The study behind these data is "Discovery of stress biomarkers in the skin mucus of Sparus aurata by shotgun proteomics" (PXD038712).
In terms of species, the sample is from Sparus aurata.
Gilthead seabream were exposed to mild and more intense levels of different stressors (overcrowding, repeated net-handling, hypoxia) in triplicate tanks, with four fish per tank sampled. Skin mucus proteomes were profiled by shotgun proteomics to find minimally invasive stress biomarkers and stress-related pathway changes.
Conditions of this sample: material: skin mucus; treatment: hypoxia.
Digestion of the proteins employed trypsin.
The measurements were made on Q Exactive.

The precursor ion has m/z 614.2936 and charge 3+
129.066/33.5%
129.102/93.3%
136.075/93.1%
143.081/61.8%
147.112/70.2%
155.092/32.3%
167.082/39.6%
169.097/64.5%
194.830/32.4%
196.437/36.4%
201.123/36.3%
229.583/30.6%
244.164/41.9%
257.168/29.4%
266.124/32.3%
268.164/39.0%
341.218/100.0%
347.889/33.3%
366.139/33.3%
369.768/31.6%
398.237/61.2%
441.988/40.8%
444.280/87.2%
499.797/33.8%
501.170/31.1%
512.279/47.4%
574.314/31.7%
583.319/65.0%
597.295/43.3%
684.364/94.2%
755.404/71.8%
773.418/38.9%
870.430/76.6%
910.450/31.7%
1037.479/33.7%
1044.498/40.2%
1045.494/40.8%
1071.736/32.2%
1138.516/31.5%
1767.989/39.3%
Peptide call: AANGSPAVESSDATANGPPK
Confidence: 99%
Formula: C75H121N23O31 | Calculated monoisotopic mass: 1839.8599 Da | Precursor mass error: -0.5 ppm | Intensity explained: 47% | Bonds covered: 11 of 19 | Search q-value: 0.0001 | Protein: Valine--tRNA ligase (VARS1, A0A671YKS2) | Precursor neutral mass: 1839.859 Da
Ions assigned:
129.066/33.5% "unassigned"
129.102/93.3% "y1-H2O"
136.075/93.1% "unassigned"
143.081/61.8% "b2"
147.112/70.2% "y1"
155.092/32.3% "unassigned"
167.082/39.6% "unassigned"
169.097/64.5% "unassigned"
194.830/32.4% "unassigned"
196.437/36.4% "unassigned"
201.123/36.3% "unassigned"
229.583/30.6% "unassigned"
244.164/41.9% "y2"
257.168/29.4% "unassigned"
266.124/32.3% "unassigned"
268.164/39.0% "internal-PAV"
341.218/100.0% "y3"
347.889/33.3% "unassigned"
366.139/33.3% "unassigned"
369.768/31.6% "unassigned"
398.237/61.2% "y4"
441.988/40.8% "unassigned"
444.280/87.2% "unassigned"
499.797/33.8% "unassigned"
501.170/31.1% "unassigned"
512.279/47.4% "y5"
574.314/31.7% "unassigned"
583.319/65.0% "y6"
597.295/43.3% "unassigned"
684.364/94.2% "y7"
755.404/71.8% "y8"
773.418/38.9% "unassigned"
870.430/76.6% "y9"
910.450/31.7% "unassigned"
1037.479/33.7% "unassigned"
1044.498/40.2% "y11"
1045.494/40.8% "y11 iso1"
1071.736/32.2% "unassigned"
1138.516/31.5% "unassigned"
1767.989/39.3% "unassigned"